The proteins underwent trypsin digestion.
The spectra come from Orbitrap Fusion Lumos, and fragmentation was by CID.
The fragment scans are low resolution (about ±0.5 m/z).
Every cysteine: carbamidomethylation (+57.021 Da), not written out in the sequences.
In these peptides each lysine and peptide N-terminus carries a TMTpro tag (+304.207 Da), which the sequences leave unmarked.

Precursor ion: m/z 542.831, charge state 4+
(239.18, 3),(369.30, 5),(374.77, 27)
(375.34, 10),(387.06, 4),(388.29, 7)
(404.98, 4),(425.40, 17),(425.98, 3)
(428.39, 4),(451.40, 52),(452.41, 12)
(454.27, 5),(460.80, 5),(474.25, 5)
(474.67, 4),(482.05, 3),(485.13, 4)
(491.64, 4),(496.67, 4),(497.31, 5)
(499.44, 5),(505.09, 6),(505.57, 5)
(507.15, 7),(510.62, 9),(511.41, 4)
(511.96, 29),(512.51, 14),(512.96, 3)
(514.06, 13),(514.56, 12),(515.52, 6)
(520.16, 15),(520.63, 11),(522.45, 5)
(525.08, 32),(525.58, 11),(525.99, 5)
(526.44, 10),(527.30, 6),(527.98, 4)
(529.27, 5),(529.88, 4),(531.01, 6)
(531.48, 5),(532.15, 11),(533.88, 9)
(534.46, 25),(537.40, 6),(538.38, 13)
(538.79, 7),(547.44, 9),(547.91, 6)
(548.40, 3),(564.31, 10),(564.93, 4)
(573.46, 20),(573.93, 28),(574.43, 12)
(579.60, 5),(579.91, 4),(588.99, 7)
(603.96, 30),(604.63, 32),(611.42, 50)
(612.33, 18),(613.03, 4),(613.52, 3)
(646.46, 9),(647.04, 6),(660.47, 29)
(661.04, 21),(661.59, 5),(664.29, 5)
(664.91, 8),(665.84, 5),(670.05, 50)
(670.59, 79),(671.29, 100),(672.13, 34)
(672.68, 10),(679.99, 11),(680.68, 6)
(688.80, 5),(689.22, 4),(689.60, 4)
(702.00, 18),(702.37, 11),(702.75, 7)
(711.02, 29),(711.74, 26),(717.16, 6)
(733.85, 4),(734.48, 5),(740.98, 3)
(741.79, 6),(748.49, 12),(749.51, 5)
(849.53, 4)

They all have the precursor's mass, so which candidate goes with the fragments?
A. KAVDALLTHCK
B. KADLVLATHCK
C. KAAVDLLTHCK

Option A: KAVDALLTHCK.

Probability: 0.99
Assignments:
451.40  y1+
611.42  y2+
603.96  b6++
511.96  b4++
711.02  b8++
660.47  b7++
573.93  y7++
374.77  y3++
612.33  y2+ 13C
425.40  y4++
452.41  y1+ 13C
748.49  y3+
547.44  b5++
749.51  y3+ 13C
849.53  y4+